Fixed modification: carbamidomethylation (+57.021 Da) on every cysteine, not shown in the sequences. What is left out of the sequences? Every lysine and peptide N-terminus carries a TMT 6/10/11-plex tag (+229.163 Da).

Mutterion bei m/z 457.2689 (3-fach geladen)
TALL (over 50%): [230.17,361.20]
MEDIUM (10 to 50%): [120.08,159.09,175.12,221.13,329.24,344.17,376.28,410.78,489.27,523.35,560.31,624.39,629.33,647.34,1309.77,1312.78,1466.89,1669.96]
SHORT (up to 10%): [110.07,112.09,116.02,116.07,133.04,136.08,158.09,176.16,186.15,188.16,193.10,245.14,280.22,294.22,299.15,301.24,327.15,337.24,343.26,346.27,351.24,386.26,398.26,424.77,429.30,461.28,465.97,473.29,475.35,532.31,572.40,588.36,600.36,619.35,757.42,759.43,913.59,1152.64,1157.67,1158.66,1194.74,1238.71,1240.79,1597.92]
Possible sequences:
* VCASVTFK (confident)
Mods: only the fixed ones | Formula: C56[13C]8H106N12[15N]2O16S | Monoisotopic mass: 1368.7841 Da | Precursor error: +0.6 ppm | Share of listed intensity explained: 39% | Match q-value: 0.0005 | Taxon: Homo sapiens | Precursor neutral mass: 1368.785 Da
Annotation: intact tag = 230.17, y1 = 376.28, imm F = 120.08, y2 = 523.35, b2 = 489.27, b3 = 560.31, b4 = 647.34, y3 = 624.39, b4-H2O = 629.33, b1 = 329.24, a4 = 619.35, a3 = 532.31, a1 = 301.24, a2 = 461.28, imm C(cam) = 133.04

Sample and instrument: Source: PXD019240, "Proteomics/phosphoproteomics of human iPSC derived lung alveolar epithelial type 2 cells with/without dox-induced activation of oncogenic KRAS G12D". The sample is from Homo sapiens. The sample: strain: iPSC line with NKX2-1 GFP and SFTPC tdTomato reporters; material: iPSC-derived alveolar epithelial type 2 cells; genotype: doxycycline-inducible KRAS G12D in AAVS1; extract: whole proteome; tmt mix: doxycycline vs vehicle. For digestion, trypsin was used. Instrument = Q Exactive HF-X. These are deconvoluted peaks, so an ion of higher charge, the precursor included, can appear at its 1+ m/z.